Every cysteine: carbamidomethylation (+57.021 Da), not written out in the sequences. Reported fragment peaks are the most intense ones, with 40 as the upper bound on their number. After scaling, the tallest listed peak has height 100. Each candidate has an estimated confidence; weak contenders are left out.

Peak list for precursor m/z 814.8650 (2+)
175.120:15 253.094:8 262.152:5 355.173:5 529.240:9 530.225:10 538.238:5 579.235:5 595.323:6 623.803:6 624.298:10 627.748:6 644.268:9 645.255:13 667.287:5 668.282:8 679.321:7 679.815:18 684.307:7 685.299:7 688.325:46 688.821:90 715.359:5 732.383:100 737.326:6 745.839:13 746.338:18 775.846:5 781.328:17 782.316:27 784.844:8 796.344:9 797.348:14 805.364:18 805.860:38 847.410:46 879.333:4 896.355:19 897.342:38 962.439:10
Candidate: HN(deam)ERQ(deam)DDHGYISR
Match confidence: possible, 45%
Other contenders: HN(deam)ERQDDHGYISR via the M+1 peak [possible, 45%]
Protein: Alpha-crystallin A chain (CRYAA, P02489) | Residues: 100-112 | Measured neutral mass: 1627.715 Da
Peaks accounted for for the first candidate: 175.120 [y1]; 253.094 [b2]; 262.152 [y2]; 530.225 [internal N(deam)ERQ(deam)]; 538.238 [b4]; 595.323 [y5]; 624.298 [y10^2]; 627.748 [b10^2]; 667.287 [b5]; 679.815 [y11-18^2]; 688.821 [y11^2]; 715.359 [y6-17]; 732.383 [y6]; 737.326 [y12-18^2]; 746.338 [y12^2]; 782.316 [b6]; 805.860 [parent-18^2]; 847.410 [y7]; 879.333 [b7-18]; 897.342 [b7]; 962.439 [y8]

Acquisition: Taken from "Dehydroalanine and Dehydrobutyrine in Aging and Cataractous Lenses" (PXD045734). Species of origin: Homo sapiens. The study quantifies dehydroalanine and dehydrobutyrine modifications on human lens proteins as a function of donor age and age-related nuclear cataract. Lenses from donors of different age groups, with or without cataract, were dissected into regions and fractionated by solubility before label-free proteomics. Cleaved with trypsin. MS/MS on Q Exactive, fragmentation by HCD.